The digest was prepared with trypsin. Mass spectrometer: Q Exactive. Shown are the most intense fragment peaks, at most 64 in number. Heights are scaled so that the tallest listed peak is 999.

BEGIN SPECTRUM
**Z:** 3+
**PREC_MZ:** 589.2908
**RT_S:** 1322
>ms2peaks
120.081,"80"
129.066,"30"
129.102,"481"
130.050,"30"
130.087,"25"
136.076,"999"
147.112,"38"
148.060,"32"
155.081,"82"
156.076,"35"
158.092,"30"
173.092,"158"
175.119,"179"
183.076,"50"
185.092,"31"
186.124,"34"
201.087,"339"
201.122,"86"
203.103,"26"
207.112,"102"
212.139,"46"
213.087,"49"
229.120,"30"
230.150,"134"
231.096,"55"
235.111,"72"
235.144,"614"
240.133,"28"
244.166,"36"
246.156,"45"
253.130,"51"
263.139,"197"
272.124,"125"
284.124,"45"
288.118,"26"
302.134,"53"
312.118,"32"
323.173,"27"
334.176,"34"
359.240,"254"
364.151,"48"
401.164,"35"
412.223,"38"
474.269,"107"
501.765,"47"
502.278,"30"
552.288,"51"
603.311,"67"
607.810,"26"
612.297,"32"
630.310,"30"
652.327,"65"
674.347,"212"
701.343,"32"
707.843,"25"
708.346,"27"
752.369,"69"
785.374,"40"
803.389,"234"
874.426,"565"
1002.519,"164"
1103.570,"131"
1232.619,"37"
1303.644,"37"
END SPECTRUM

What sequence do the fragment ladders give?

From precursor m/z 589.2908 and charge 3+, the neutral mass comes to 1764.851 Da.

y fragments, read from the C-terminus, starting with one water and one proton (19.018):
y1 175.119: +156.101 = R
y2 246.156: +71.037 = A
y3 359.240: +113.084 = L/I
y4 474.269: +115.029 = D
y5 603.311: +129.042 = E
y6 674.347: +71.036 = A
y7 803.389: +129.042 = E
y8 874.426: +71.037 = A
y9 1002.519: +128.093 = K
y10 1103.570: +101.051 = T
y11 1232.619: +129.049 = E
y12 1303.644: +71.025 = A
Subtracting the last y ion from MH+: 462.21 = a stretch of undetermined residues

Reading from the N-terminal end, the b series starts at a proton (1.007):
b2 263.139: +262.132 = maybe V + Y; order not shown
b3 334.176: +71.037 = A

Between the cleavages of b 334.176 and y 1303.644, by the precursor mass: 129.05 = E

Combined: [262.132 Da]AEAETKAEAEDLAR. These steps give only the mass of each gap. Leu and Ile weigh the same, so both are written L.

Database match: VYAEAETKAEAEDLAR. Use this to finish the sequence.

- VY: calculated 262.132, observed 262.132
The peptide's calculated mass is 1764.853 Da.

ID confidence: 99%
Peak assignments: y1 = 175.119, y2 = 246.156, y3 = 359.240, y4 = 474.269, y5 = 603.311, y6 = 674.347, y7 = 803.389, y8 = 874.426, y9 = 1002.519, y9^2+ = 501.765, y10 = 1103.570, y10^2+ = 552.288, y11 = 1232.619, y12 = 1303.644, y12^2+ = 652.327, y14^2+ = 752.369, b2 = 263.139, b3 = 334.176, y1-NH3 = 158.092, y7-H2O = 785.374, y11-H2O^2+ = 607.810, y13-H2O^2+ = 707.843, a2 = 235.144, int AE-CO = 173.092, int AE-H2O = 183.076, int AE = 201.087, int DL-CO = 201.122, int ET-CO = 203.103, int TK-H2O = 212.139, int ET-H2O = 213.087, int DL = 229.120, int TK = 230.150, int ET = 231.096, int AEA = 272.124, int AET-H2O = 284.124, int AET = 302.134, int YAE = 364.151, int AEAE = 401.164, imm Y = 136.076, y13-H2O^2+ iso1 = 708.346